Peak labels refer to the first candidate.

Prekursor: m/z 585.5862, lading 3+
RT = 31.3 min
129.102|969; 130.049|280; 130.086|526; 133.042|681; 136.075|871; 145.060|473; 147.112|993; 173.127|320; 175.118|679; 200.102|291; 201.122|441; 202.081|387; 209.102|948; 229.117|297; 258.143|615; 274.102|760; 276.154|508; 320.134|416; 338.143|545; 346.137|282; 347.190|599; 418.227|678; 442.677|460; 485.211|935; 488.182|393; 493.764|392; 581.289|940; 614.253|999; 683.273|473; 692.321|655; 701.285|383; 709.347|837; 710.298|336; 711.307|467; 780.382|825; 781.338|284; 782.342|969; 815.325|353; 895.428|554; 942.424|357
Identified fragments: 147.11 -> y1 +K | 276.15 -> y2 +E | 347.19 -> y3 +A | 418.23 -> y4 +A | 581.29 -> y5 +Y | 709.35 -> y6 +Q | 780.38 -> y7 +A | 209.10 -> b2 +HA | 338.14 -> b3 +E | 485.21 -> b4 +F | 614.25 -> b5 +E | 701.29 -> b6 +S | 815.33 -> b7 +N | 488.18 -> b8++ +C[Carbamidomethyl] | 129.10 -> y1-H2O | 130.09 -> y1-NH3 | 258.14 -> y2-H2O | 692.32 -> y6-NH3 | 320.13 -> b3-H2O | 683.27 -> b6-H2O | 200.10 -> internal-AQ | 202.08 -> internal-SN | 133.04 -> immonium C(cam) | 136.08 -> immonium Y
Possible identities: {"HAEFESNC[Carbamidomethyl]AQYAAEK": 0.99}
Chemical formula: C74H107N21O27S
Intensity explained: 68%
Bond coverage: 13 of 14
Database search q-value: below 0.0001
From protein: Neurobeachin (LRBA, A0A671U652)
Organism: Sparus aurata
Observed mass: 1753.737 Da
Residues the ladder does not order: H1-A2

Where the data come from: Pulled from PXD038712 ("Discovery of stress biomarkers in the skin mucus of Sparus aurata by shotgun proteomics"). Organism(s): Sparus aurata. Recorded for this sample: material: skin mucus; treatment: hypoxia. Protein cleavage by trypsin. Measurements were performed with Q Exactive as the instrument.